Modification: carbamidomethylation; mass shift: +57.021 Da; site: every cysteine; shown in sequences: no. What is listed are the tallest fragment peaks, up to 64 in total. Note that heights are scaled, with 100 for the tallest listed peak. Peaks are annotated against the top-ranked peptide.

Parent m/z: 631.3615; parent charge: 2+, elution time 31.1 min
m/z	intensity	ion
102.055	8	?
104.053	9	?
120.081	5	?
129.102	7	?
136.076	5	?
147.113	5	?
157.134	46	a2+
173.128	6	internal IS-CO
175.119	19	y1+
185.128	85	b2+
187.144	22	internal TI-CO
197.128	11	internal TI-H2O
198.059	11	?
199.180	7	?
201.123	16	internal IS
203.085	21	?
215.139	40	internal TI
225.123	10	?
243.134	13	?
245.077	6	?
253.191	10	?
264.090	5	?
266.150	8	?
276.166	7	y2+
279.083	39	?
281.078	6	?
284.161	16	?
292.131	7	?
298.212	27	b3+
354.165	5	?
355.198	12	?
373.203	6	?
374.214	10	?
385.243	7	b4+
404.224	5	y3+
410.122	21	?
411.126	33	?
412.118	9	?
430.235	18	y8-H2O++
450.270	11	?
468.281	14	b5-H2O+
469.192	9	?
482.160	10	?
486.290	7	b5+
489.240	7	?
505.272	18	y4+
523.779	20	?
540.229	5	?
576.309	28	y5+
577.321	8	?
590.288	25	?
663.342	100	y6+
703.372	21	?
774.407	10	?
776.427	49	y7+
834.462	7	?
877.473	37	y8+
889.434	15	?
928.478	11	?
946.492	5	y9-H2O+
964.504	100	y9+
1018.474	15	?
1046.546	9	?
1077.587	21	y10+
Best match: ALISTISATQTR (confidence 0.99)
Chemical formula: C53H96N16O19 | Monoisotopic mass: 1260.7038 Da | Explained intensity: 59% | Bond coverage: 10 of 11 | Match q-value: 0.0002 | Source protein: Talin-2 (PSYICH_LOCUS14856, A0A9P0D632) | Species: Psylliodes chrysocephalus | Neutral mass: 1260.708 Da | Order taken from the database: A1-L2

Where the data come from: The sample material stems from Psylliodes chrysocephalus. The protease used was trypsin. The instrument in this experiment was Q Exactive; ions were fragmented by HCD.